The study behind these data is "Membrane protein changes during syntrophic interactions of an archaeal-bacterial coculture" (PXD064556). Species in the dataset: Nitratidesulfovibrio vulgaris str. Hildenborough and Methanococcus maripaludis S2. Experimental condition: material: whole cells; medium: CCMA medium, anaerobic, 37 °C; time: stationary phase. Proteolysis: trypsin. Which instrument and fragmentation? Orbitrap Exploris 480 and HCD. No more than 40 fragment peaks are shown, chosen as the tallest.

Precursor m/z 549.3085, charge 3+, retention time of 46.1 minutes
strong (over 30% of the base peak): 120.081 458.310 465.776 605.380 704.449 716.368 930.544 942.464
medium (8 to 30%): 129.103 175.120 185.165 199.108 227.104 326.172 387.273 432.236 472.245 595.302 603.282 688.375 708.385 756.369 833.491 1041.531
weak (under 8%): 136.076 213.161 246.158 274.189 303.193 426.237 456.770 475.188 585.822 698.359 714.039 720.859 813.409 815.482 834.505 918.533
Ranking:
  KLDDMLPEVFALVR: high, 99%
Precursor error: +7.7 ppm; Intensity explained: 84%; From protein: Protein translocase subunit SecA (secA, Q72DV4); Location: 59-72; Organism: Nitratidesulfovibrio vulgaris; Measured neutral mass: 1644.904 Da
Interpreted peaks: 605.380 y5; 716.368 b6; 458.310 y4; 704.449 y6; 942.464 b8; 930.544 y8; 120.081 immonium F; 465.776 y8²⁺; 227.104 PE internal; 603.282 b5; 833.491 y7; 387.273 y3; 185.165 LV-CO internal; 175.120 y1; 1041.531 b9; 688.375 a6; 199.108 PE-CO internal; 472.245 b4; 326.172 PEV internal; 274.189 y2; 475.188 LDDM internal; 456.770 y8-H2O²⁺; 698.359 b6-H2O; 303.193 y5²⁺; 815.482 y7-H2O; 213.161 LV internal